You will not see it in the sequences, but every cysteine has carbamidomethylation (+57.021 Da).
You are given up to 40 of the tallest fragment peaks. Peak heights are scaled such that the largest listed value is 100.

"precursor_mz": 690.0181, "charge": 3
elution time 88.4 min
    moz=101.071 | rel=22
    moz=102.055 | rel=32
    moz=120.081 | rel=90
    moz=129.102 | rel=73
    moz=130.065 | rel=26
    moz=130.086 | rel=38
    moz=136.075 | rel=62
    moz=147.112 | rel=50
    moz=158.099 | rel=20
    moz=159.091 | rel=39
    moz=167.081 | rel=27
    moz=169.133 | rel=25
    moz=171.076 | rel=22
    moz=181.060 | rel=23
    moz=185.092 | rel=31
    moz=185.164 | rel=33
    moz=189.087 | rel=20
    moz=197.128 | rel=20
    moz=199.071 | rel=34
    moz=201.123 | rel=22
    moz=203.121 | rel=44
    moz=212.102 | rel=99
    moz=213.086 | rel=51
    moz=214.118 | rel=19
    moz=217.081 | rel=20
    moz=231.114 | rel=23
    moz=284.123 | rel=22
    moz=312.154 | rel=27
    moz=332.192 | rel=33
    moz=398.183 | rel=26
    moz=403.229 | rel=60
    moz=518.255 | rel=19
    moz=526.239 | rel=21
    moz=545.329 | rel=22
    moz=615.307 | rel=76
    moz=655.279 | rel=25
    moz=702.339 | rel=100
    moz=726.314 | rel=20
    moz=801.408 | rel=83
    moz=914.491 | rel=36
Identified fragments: 147.11 = y1, 332.19 = y4, 403.23 = y5, 518.26 = y6, 615.31 = y7, 702.34 = y8, 801.41 = y9, 914.49 = y10, 217.08 = b2, 129.10 = y1-H2O, 130.09 = y1-NH3, 201.12 = y2-NH3, 199.07 = b2-H2O, 312.15 = b3-H2O, 102.06 = a1, 189.09 = a2, 167.08 = int(SP-H2O), 185.09 = int(SP), 212.10 = int(PN), 213.09 = int(PD), 284.12 = int(PDA), 398.18 = int(PNW), 526.24 = int(PNWQ), 655.28 = int(PNWQE), 726.31 = int(PNWQEA), 101.07 = imm(Q), 159.09 = imm(W)
What it could be:
1) ESIPNWQEAVIVSPDAGGAK, probability 0.90
Mods: none | Elemental formula: C91H142N24O31 | Precursor error: +2.5 ppm | Intensity explained: 72% | Measured neutral mass: 2067.032 Da | Order not fixed by the main ion series: E1-S2, I3-V10, G17-A19

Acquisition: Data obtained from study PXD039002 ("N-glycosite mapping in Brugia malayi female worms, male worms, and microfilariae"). Source organism: Brugia malayi. Sample details: material: microfilariae; time: microfilariae; treatment: PNGase F deglycosylation in 18O water; extract: total tryptic peptides (no enrichment). Proteolysis: trypsin. Precursors were fragmented using HCD; instrument: Q Exactive.